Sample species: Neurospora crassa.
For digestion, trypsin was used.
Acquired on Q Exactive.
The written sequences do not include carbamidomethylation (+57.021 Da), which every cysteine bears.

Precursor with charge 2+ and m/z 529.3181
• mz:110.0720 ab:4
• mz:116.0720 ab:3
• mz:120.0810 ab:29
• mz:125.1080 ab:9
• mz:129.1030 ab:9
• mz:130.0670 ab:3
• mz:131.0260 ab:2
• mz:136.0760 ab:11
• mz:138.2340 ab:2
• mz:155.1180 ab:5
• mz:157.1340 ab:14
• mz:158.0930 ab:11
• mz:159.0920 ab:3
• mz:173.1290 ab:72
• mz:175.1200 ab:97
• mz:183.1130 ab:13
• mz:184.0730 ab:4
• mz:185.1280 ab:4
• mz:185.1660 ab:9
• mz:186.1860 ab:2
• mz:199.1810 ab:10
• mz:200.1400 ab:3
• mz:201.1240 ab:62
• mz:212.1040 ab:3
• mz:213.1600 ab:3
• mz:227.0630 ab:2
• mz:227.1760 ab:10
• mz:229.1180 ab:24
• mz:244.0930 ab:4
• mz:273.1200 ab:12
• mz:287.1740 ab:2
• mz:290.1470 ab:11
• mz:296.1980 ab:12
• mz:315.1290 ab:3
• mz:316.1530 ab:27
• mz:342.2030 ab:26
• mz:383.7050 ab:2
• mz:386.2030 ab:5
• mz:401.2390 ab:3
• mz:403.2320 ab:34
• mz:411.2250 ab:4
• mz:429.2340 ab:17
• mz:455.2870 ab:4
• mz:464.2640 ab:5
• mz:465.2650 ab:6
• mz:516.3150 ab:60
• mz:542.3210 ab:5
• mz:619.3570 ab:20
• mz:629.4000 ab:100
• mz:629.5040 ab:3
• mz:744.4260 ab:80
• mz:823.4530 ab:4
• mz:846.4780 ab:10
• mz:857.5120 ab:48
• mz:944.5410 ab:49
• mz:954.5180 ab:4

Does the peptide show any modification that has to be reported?
No reportable modification.

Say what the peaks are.
175.1200 = y1 +R, 290.1470 = y2 +D, 403.2320 = y3 +I, 516.3150 = y4 +L, 629.4000 = y5 +I, 744.4260 = y6 +D, 857.5120 = y7 +L, 944.5410 = y8 +S, 201.1240 = b2 +LS, 429.2340 = b4 +LD, 542.3210 = b5 +I, 158.0930 = y1-NH3, 273.1200 = y2-NH3, 386.2030 = y3-NH3, 464.2640 = y8-NH3(2+), 183.1130 = b2-H2O, 296.1980 = b3-H2O, 411.2250 = b4-H2O, 173.1290 = a2, 401.2390 = a4, 199.1810 = int(IL-CO), 227.1760 = int(IL), 229.1180 = int(LD), 316.1530 = int(SLD), 342.2030 = int(LDI), 455.2870 = int(LDIL)

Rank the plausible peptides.
* LSLDILIDR (firm)

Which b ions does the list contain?
b2, b4 and b5.

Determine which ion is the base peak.
The signal at m/z 629.4000 is annotated y5: the last 5 residues (ILIDR), charge 1+.